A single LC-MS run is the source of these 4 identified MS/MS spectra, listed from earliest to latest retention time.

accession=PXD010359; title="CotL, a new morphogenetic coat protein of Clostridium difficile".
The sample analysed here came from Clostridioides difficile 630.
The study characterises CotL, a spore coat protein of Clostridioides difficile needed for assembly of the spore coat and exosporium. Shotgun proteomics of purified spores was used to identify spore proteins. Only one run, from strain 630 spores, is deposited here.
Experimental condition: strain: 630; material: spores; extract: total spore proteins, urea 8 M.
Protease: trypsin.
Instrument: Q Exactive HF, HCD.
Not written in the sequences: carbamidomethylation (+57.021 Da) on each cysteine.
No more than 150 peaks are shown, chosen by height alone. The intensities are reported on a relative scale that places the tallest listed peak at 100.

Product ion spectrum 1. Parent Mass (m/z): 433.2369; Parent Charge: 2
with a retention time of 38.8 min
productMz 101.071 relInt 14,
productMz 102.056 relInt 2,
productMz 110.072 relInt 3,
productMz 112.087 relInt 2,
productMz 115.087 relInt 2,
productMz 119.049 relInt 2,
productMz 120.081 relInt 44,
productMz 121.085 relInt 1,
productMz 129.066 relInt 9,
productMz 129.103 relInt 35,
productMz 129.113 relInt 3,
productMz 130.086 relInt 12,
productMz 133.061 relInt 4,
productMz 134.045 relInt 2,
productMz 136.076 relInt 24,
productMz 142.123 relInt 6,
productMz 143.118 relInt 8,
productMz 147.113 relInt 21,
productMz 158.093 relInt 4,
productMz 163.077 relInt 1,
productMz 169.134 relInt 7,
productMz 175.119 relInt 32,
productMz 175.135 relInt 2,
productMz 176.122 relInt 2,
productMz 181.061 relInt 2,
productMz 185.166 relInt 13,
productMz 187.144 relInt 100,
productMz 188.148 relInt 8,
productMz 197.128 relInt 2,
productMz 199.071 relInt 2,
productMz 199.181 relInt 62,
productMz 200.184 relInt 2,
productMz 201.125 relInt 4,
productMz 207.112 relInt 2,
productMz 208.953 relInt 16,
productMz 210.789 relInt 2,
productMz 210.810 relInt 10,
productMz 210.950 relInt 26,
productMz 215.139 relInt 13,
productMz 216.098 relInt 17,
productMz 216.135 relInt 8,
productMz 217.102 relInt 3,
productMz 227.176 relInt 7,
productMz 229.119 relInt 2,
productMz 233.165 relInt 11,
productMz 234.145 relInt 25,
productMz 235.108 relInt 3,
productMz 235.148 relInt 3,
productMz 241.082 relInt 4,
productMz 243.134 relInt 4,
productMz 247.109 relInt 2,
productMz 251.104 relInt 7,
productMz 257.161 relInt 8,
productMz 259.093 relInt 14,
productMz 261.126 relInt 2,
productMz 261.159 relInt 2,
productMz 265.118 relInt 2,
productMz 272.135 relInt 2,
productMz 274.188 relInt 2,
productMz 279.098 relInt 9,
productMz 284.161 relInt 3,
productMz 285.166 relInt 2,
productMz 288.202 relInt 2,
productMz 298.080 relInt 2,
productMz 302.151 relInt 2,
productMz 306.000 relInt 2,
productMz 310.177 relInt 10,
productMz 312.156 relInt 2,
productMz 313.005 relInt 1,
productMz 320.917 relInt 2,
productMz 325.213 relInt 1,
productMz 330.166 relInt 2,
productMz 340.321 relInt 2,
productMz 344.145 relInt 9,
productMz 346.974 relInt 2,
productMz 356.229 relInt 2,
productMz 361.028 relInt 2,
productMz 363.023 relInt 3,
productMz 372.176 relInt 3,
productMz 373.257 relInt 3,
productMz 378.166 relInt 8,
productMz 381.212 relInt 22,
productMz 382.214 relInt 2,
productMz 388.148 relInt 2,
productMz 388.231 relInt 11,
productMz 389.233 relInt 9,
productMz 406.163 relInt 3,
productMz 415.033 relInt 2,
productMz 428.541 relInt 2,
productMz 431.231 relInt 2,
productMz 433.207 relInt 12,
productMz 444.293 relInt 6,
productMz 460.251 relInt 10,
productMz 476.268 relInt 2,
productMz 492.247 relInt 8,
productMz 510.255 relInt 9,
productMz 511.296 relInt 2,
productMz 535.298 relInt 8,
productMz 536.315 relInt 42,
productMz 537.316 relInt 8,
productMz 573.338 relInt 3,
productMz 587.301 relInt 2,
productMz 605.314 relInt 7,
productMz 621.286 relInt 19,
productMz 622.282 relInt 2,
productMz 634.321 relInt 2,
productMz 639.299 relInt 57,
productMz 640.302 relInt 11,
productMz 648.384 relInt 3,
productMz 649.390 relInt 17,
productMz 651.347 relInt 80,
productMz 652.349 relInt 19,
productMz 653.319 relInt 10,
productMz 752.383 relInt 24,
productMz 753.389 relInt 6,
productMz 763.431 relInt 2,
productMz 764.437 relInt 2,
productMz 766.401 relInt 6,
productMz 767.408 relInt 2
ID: LIEEFSK
Certainty: 0.95
Elemental formula: C40H64N8O13; Bond coverage: 6 of 6; Measured neutral mass: 864.459 Da
Peak assignments: 147.113 y1 | 234.145 y2 | 381.212 y3 | 510.255 y4 | 639.299 y5 | 752.383 y6 | 227.176 b2 | 129.103 y1-H2O | 130.086 y1-NH3 | 216.135 y2-H2O | 492.247 y4-H2O | 621.286 y5-H2O | 199.181 a2 | 372.176 internal IEE | 388.148 internal EEF-H2O | 406.163 internal EEF | 102.056 immonium E | 120.081 immonium F | 121.085 immonium F isotope | 200.184 a2 isotope | 235.148 y2 isotope | 382.214 y3 isotope | 640.302 y5 isotope | 753.389 y6 isotope

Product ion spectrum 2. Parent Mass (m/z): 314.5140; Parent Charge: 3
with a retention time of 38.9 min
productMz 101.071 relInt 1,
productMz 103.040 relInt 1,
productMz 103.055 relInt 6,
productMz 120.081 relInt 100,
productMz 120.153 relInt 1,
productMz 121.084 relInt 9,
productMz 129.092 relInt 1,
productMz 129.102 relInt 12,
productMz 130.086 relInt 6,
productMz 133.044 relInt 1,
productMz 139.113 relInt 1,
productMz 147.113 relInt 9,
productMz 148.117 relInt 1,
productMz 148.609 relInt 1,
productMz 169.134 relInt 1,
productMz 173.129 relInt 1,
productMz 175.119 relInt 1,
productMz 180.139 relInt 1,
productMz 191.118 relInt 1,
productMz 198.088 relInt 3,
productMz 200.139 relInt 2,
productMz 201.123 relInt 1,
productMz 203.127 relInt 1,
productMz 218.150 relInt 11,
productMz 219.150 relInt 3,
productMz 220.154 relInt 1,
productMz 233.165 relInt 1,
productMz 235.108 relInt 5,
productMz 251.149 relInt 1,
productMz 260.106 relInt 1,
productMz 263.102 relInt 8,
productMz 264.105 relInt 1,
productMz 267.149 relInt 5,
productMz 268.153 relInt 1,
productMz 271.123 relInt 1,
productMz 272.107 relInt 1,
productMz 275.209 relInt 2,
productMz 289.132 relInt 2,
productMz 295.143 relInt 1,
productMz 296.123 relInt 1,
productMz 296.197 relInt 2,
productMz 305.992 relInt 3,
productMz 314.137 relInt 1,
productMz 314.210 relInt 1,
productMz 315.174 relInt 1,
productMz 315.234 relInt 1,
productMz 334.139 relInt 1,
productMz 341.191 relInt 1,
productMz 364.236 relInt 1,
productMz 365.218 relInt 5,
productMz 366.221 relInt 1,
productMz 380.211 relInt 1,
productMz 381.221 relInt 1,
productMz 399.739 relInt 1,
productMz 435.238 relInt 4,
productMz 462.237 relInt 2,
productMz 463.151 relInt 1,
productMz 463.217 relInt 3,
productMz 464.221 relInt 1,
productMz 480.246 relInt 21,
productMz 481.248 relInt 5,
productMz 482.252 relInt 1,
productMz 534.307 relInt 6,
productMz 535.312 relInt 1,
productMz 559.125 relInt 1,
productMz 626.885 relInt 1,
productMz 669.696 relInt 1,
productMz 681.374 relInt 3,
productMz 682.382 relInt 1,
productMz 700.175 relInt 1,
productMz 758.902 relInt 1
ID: IFFVCKK
Certainty: 0.95
Elemental formula: C46H72N10O9S; Bond coverage: 5 of 6; Measured neutral mass: 940.520 Da
Peak assignments: 147.113 y1 | 275.209 y2 | 435.238 y3 | 534.307 y4 | 681.374 y5 | 341.191 y5^2 | 129.102 y1-H2O | 130.086 y1-NH3 | 233.165 a2 | 260.106 internal VC | 267.149 internal FF-CO | 289.132 internal CK | 295.143 internal FF | 120.081 immonium F | 133.044 immonium C(cam) | 121.084 immonium F isotope | 148.117 y1 isotope | 268.153 internal FF-CO isotope | 535.312 y4 isotope | 682.382 y5 isotope

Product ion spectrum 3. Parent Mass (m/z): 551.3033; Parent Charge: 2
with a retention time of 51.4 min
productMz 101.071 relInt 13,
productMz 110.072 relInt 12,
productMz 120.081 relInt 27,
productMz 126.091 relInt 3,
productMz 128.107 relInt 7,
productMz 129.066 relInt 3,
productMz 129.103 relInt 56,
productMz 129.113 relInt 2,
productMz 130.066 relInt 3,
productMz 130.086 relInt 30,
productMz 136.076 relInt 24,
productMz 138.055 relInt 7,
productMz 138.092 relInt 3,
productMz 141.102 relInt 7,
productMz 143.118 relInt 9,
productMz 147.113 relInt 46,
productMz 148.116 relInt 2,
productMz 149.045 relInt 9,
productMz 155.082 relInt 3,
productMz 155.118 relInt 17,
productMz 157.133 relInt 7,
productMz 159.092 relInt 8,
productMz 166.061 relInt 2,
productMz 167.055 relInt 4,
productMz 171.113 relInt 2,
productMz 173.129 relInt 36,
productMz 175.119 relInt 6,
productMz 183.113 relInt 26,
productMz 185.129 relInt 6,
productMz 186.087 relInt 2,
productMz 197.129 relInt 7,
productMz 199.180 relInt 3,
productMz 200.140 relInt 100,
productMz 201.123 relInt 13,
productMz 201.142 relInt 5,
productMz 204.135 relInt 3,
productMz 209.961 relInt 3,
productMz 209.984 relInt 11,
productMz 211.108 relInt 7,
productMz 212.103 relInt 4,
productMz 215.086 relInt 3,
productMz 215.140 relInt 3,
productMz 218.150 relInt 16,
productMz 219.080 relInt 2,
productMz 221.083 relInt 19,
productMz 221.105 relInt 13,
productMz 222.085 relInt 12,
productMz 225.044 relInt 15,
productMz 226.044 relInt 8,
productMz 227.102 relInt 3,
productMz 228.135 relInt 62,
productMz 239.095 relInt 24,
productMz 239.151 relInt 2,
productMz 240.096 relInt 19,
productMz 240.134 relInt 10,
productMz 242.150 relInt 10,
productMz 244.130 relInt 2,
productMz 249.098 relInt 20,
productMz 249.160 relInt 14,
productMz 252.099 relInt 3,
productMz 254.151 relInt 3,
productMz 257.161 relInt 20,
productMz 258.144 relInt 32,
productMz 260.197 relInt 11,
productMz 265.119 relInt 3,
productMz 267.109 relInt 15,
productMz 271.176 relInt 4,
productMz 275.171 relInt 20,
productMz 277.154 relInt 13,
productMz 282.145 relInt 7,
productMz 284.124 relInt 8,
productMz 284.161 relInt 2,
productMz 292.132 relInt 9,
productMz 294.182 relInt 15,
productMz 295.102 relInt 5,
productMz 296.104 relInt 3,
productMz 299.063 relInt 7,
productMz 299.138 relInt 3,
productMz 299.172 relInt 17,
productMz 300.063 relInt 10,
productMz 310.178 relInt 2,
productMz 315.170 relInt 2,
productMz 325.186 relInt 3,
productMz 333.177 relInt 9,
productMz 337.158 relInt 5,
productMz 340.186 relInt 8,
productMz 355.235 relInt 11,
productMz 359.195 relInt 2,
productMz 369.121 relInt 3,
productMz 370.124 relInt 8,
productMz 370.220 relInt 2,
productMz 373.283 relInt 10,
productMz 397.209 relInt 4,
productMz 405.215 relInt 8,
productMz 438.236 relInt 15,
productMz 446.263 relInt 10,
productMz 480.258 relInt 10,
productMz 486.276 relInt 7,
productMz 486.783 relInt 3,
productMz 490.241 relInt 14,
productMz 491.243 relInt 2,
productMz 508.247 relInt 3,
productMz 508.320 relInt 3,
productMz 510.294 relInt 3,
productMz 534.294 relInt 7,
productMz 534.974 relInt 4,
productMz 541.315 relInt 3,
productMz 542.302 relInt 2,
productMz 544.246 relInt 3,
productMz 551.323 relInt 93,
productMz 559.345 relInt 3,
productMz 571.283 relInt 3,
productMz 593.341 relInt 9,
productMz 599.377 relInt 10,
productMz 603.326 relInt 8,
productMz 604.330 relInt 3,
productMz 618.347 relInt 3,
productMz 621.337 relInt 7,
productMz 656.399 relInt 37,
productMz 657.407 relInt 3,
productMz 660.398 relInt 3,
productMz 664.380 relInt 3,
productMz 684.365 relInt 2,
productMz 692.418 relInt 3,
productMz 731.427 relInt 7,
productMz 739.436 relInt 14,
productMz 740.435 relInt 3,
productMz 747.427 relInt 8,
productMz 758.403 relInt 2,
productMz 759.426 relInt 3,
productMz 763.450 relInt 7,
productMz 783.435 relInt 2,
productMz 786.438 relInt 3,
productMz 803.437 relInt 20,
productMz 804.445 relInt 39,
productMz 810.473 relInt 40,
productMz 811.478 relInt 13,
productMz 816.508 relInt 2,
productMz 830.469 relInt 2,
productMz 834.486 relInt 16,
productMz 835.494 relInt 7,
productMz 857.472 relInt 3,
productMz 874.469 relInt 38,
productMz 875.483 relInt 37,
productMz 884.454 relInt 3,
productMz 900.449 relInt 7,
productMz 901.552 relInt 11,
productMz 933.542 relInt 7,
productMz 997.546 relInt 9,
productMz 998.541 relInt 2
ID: NLAM[Oxidation]GPELLK
Certainty: 0.95
Elemental formula: C48H84N12O15S; Bond coverage: 7 of 9; Measured neutral mass: 1100.592 Da
Peak assignments: 147.113 y1 | 260.197 y2 | 373.283 y3 | 599.377 y5 | 656.399 y6 | 803.437 y7 | 874.469 y8 | 228.135 b2 | 299.172 b3 | 129.103 y1-H2O | 130.086 y1-NH3 | 739.436 y7-CH4SO | 810.473 y8-CH4SO | 211.108 b2-NH3 | 282.145 b3-NH3 | 200.140 a2 | 271.176 a3 | 542.302 precursor-H2O^2 | 284.124 internal GPE | 340.186 internal PEL | 397.209 internal GPEL | 148.116 y1 isotope | 201.142 a2 isotope | 657.407 y6 isotope | 740.435 y7-CH4SO isotope | 811.478 y8-CH4SO isotope

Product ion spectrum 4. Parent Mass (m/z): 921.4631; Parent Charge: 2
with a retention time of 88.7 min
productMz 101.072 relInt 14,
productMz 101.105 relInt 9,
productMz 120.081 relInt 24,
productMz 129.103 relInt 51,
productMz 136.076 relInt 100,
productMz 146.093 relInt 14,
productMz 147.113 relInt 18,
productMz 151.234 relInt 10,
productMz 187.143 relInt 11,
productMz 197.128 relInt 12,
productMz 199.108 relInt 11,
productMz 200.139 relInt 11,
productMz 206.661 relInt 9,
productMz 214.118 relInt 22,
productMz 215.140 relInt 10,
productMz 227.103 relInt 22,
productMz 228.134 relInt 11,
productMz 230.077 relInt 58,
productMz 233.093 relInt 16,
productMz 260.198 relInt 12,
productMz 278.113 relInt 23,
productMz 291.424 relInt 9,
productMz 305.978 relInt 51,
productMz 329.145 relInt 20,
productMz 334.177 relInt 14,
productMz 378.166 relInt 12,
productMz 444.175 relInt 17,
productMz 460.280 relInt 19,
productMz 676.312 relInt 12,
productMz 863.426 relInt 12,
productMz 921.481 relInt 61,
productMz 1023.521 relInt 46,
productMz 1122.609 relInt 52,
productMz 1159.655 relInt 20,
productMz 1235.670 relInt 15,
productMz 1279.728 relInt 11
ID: NDVDYIVTEYGIAELK
Certainty: 0.99
Elemental formula: C83H128N18O29; Bond coverage: 9 of 15; Measured neutral mass: 1840.912 Da
Peak assignments: 147.113 y1 | 260.198 y2 | 460.280 y4 | 1023.521 y9 | 1122.609 y10 | 1235.670 y11 | 230.077 b2 | 329.145 b3 | 444.175 b4 | 129.103 y1-H2O | 334.177 internal YGI | 378.166 internal VDY | 136.076 immonium Y